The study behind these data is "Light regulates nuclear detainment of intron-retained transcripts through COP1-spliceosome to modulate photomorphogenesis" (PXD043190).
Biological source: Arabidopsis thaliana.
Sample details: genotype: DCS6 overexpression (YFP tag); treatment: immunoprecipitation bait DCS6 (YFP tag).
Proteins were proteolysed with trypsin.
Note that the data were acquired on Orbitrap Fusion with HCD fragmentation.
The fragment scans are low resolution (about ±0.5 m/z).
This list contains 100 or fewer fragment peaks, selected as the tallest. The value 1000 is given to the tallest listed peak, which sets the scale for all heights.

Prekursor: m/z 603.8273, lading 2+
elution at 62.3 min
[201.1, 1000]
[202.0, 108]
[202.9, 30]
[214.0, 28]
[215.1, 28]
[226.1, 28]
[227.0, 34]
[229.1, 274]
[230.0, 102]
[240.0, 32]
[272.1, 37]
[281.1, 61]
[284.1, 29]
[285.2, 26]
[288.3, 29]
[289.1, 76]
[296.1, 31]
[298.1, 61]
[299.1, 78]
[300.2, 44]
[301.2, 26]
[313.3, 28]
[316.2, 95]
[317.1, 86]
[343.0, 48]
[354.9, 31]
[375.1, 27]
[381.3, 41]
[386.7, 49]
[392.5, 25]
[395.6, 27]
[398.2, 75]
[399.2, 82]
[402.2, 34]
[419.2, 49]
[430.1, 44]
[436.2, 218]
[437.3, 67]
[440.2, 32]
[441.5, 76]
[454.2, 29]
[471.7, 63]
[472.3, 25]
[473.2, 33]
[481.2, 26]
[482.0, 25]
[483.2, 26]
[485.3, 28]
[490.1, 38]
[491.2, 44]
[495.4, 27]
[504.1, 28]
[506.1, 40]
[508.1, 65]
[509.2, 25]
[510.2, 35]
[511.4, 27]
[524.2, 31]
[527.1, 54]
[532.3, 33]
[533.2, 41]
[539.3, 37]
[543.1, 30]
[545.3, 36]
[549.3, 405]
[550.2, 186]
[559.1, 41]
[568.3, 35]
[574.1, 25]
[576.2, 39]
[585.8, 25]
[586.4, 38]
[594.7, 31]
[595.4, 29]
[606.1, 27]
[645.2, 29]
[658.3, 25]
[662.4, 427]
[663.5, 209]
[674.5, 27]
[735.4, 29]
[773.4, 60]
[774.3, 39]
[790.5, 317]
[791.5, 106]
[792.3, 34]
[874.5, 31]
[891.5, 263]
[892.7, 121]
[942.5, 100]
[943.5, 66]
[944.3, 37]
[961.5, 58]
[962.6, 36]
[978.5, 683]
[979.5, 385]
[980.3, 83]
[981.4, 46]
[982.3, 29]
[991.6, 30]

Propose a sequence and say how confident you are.
DISTQILFNR (very strong, 99%)

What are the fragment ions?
{"y(2) +NR": 289.1, "y(3) +F": 436.2, "y(4) +L": 549.3, "y(5) +I": 662.4, "y(6) +Q": 790.5, "y(7) +T": 891.5, "y(8) +S": 978.5, "b(2) +DI": 229.1, "b(3) +S": 316.2, "b(5) +TQ": 545.3, "b(6) +I": 658.3, "y(2)-NH3": 272.1, "y(3)-NH3": 419.2, "y(4)-NH3": 532.3, "y(7)-NH3": 874.5, "y(8)-NH3": 961.5, "b(3)-H2O": 298.1, "b(4)-H2O": 399.2, "a(2)": 201.1, "y(3) 13C": 437.3, "y(4) 13C": 550.2, "y(5) 13C": 663.5, "y(6) 13C": 791.5, "y(7) 13C": 892.7, "y(8)-NH3 13C": 962.6, "y(8) 13C": 979.5}

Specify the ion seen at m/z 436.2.
m/z 436.2 is identified as y(3), representing the last 3 residues (FNR), charge 1+.

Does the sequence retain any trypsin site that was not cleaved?
No, none.